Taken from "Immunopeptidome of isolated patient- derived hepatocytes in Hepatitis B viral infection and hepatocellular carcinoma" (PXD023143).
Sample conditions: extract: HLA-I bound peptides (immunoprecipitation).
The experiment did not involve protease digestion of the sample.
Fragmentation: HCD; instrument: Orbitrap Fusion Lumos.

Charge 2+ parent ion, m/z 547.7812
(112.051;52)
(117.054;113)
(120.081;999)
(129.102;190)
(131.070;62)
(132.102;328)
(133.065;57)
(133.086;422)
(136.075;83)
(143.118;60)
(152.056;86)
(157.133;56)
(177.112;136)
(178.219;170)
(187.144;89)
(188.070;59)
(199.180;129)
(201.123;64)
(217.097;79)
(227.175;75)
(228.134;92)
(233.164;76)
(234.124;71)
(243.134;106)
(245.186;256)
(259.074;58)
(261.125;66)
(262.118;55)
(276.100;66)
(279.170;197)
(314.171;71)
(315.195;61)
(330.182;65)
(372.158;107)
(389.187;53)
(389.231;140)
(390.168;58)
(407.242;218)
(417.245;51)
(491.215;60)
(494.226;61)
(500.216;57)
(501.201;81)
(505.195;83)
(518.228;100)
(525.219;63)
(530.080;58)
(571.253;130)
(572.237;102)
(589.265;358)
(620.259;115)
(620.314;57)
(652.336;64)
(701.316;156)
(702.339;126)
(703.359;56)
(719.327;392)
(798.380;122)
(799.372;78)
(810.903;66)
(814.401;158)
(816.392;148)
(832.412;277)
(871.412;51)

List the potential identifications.
1. QM[Oxidation]LEALNFL: very strong, 99%

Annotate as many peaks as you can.
immonium F	120.081
y(1)	132.102
b(2)-NH3	259.074
b(2)	276.100
y(2)	279.170
LEA internal	314.171
b(3)-NH3	372.158
b(3)	389.187
M[Oxidation]LE internal	390.168
b(4)-H2O	500.216
b(4)-NH3	501.201
b(4)	518.228
b(5)-H2O	571.253
b(5)-NH3	572.237
b(5)	589.265
b(7)-H2O	798.380
b(7)-NH3	799.372
b(7)	816.392

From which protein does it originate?
Serine/threonine-protein kinase 10 (STK10, O94804), residues 140 to 148.